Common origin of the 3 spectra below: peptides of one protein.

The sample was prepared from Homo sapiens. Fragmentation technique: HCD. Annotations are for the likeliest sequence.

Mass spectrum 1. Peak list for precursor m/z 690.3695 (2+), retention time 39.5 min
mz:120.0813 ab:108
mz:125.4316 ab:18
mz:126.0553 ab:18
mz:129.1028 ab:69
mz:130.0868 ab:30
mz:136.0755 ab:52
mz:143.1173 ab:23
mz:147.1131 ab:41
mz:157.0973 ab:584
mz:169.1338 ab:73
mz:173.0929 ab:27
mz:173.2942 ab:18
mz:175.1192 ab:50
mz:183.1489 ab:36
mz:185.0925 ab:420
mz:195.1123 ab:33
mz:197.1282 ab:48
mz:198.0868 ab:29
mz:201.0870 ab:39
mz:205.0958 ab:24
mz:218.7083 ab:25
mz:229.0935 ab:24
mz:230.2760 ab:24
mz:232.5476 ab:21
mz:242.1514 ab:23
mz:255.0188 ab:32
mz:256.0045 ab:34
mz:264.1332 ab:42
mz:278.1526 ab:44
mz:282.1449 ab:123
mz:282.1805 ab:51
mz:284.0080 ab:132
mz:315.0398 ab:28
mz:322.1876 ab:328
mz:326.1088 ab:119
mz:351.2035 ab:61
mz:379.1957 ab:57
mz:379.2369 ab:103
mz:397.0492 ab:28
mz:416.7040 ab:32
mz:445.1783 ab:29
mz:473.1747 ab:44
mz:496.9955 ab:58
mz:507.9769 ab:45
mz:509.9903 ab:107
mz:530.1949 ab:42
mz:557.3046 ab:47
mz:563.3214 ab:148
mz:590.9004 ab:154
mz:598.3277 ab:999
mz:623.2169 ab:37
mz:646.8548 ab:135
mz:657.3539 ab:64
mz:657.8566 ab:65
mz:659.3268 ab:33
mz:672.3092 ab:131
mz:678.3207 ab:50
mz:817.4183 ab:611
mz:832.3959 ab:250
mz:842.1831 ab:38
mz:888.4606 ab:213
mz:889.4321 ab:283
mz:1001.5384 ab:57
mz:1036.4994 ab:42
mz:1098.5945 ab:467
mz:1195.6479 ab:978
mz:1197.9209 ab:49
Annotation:
immonium Y	136.0755
a2	157.0973
y1	175.1192
b2	185.0925
internal-PP	195.1123
b3-H2O	264.1332
b3	282.1449
internal-PIA	282.1805
a4	351.2035
b4	379.1957
internal-PPIA	379.2369
y5	557.3046
b6	563.3214
y11++	598.3277
y12++	646.8548
y7	817.4183
y8	888.4606
y9	1001.5384
y10	1098.5945
y11	1195.6479
Best match: SPPPIAPYPSPTR, probability 99%

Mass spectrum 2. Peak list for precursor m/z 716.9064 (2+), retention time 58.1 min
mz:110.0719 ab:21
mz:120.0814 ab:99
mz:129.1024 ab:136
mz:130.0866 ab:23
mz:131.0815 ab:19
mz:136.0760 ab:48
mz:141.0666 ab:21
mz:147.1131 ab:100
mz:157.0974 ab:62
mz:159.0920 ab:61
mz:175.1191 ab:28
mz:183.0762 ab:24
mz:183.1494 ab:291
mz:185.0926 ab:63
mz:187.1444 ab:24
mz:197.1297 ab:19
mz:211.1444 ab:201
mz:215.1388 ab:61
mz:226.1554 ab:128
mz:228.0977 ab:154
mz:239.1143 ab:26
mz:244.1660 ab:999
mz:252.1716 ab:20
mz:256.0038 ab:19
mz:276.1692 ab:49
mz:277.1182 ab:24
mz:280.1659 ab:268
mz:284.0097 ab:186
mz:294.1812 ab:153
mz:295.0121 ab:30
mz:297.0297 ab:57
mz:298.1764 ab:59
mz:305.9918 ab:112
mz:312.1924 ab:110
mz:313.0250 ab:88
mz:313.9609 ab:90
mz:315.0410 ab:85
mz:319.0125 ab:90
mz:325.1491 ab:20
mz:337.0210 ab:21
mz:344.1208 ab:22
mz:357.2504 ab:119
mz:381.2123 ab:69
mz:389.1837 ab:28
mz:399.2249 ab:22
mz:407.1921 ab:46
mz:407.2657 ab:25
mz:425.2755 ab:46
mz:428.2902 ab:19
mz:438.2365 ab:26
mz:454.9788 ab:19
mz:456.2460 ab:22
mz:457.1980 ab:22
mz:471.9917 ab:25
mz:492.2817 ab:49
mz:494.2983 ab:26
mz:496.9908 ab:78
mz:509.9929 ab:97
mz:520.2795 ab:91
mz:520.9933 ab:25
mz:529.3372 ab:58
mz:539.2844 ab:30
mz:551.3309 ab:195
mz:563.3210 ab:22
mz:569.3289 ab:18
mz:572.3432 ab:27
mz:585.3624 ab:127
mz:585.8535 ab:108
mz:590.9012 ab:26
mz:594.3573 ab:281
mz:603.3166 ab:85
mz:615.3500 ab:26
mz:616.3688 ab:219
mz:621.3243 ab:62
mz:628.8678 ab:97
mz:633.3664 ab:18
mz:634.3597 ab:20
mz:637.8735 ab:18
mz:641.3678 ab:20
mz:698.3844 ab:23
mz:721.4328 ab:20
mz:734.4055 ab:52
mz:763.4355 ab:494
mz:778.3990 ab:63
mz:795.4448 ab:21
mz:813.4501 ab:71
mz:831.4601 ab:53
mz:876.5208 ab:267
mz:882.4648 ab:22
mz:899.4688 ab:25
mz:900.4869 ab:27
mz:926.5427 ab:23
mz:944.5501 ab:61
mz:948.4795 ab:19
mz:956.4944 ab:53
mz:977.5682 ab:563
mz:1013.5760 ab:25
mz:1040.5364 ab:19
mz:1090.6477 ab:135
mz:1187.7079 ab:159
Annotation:
immonium F	120.0814
y1-H2O	129.1024
y1-NH3	130.0866
a2	131.0815
b2-H2O	141.0666
y1	147.1131
internal-SP-CO	157.0974
internal-PL-CO	183.1494
internal-SP	185.0926
internal-LT-CO	187.1444
internal-LT-H2O	197.1297
internal-PL	211.1444
internal-LT	215.1388
y2-H2O	226.1554
b3-H2O	228.0977
y2	244.1660
internal-SPL-H2O	280.1659
internal-PLT-H2O	294.1812
internal-SPL	298.1764
internal-PLT	312.1924
b4-H2O	325.1491
y3	357.2504
internal-SPLT	399.2249
internal-FSTA	407.1921
internal-PLTL	425.2755
y4	428.2902
b5-H2O	438.2365
b5	456.2460
y5	529.3372
b6-H2O	539.2844
internal-PLTLF	572.3432
y11++	594.3573
y6	616.3688
y12-H2O++	628.8678
y12++	637.8735
y7	763.4355
y8	876.5208
y9	977.5682
y10	1090.6477
y11	1187.7079
Best match: ASSPLTLFSTAIPK, probability 99%

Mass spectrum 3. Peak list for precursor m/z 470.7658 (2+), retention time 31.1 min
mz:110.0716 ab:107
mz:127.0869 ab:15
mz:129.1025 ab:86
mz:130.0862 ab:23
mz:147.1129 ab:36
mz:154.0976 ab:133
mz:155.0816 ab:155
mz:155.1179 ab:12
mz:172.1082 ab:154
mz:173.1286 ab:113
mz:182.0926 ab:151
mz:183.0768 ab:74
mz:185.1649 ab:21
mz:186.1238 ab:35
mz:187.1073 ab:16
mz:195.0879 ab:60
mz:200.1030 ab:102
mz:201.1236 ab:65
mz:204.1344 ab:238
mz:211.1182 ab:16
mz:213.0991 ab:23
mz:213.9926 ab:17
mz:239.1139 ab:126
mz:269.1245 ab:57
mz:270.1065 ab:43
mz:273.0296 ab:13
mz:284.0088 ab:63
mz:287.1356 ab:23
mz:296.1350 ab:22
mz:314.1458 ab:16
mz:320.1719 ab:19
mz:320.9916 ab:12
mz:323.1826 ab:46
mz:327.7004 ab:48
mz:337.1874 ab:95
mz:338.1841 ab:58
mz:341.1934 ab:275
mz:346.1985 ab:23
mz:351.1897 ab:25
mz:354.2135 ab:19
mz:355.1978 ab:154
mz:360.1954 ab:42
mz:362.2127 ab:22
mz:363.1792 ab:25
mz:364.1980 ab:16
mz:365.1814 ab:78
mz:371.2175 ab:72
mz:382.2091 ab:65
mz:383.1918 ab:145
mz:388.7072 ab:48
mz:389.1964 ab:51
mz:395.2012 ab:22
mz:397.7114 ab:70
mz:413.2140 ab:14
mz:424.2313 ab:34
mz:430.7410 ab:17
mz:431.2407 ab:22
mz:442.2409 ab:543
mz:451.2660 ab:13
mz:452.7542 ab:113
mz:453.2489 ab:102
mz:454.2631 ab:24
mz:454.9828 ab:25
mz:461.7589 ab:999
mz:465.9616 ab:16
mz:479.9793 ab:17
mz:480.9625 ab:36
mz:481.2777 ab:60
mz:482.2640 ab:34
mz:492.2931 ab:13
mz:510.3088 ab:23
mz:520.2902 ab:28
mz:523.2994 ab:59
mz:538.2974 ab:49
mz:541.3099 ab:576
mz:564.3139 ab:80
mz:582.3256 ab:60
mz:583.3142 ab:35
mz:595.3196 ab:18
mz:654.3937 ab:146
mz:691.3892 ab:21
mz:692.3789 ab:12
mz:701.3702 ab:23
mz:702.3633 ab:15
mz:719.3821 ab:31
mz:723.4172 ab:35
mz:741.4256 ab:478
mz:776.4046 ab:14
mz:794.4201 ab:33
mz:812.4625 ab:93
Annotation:
immonium H	110.0716
y1-H2O	129.1025
y1-NH3	130.0862
y1	147.1129
a2	172.1082
internal-SL-CO	173.1286
b2-H2O	182.0926
b2-NH3	183.0768
y2-H2O	186.1238
y2-NH3	187.1073
internal-HG	195.0879
b2	200.1030
internal-SL	201.1236
y2	204.1344
internal-TH-CO	211.1182
internal-TH	239.1139
b3-H2O	269.1245
b3-NH3	270.1065
b3	287.1356
internal-THG	296.1350
internal-VTH-H2O	320.1719
y3-H2O	323.1826
y6++	327.7004
internal-VTH	338.1841
y3	341.1934
b7-H2O++	360.1954
y7-H2O++	362.2127
y7++	371.2175
b4-H2O	382.2091
b4-NH3	383.1918
b8-H2O++	388.7072
b8-NH3++	389.1964
internal-VTHG	395.2012
b8++	397.7114
y4-H2O	424.2313
y4	442.2409
internal-LVTH	451.2660
precursor-H2O++	461.7589
b5-H2O	481.2777
b5-NH3	482.2640
y5-H2O	523.2994
y5	541.3099
b6-H2O	582.3256
b6-NH3	583.3142
y6	654.3937
b7-H2O	719.3821
y7-H2O	723.4172
y7	741.4256
b8-H2O	776.4046
b8	794.4201
y8	812.4625
Best match: QASLVTHGK, probability 99%

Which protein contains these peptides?
Inhibitor of nuclear factor kappa-B kinase subunit epsilon (IKBKE, Q14164).

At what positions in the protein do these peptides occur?
ASSPLTLFSTAIPK (375-388), QASLVTHGK (601-609), SPPPIAPYPSPTR (664-676).

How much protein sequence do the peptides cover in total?
5%, that is 36 of 716 residues.